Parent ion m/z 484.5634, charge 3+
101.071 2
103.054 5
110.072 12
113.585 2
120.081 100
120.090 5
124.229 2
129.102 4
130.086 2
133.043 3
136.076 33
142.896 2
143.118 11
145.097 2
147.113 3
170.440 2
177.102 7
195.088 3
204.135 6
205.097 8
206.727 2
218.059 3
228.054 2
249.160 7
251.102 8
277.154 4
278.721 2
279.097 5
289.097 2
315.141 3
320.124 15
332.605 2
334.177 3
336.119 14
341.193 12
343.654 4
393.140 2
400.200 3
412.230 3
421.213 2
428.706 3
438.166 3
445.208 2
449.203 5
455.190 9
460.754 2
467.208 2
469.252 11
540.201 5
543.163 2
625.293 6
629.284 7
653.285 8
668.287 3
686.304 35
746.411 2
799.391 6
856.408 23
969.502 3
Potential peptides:
#1 FGDYLGIGC[Carbamidomethyl]GAHGK	99%
PTMs: carbamidomethylation on C9
Calculated monoisotopic mass: 1450.6663 Da
Matched intensity: 83%
Observed mass: 1450.668 Da
Explained peaks:
110.072 imm(H)
120.081 imm(F)
129.102 y1-H2O
130.086 y1-NH3
133.043 imm(C(cam))
136.076 imm(Y)
147.113 y1
177.102 a2
195.088 internal HG
204.135 y2
205.097 b2
218.059 internal GC[Carbamidomethyl]
249.160 internal YL-CO
251.102 internal DY-CO
277.154 internal YL
279.097 internal DY
289.097 internal C[Carbamidomethyl]GA
315.141 y6++
320.124 b3
334.177 internal YLG
336.119 internal GDY
341.193 y3
343.654 y7++
400.200 y8++
412.230 y4
428.706 y9++
449.203 internal GDYL
469.252 y5
625.293 a6
629.284 y6
653.285 b6
686.304 y7
799.391 y8
856.408 y9
969.502 y10

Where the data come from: Peptides were produced with trypsin as the protease. The measurements used Q Exactive as the mass spectrometer and HCD for fragmentation.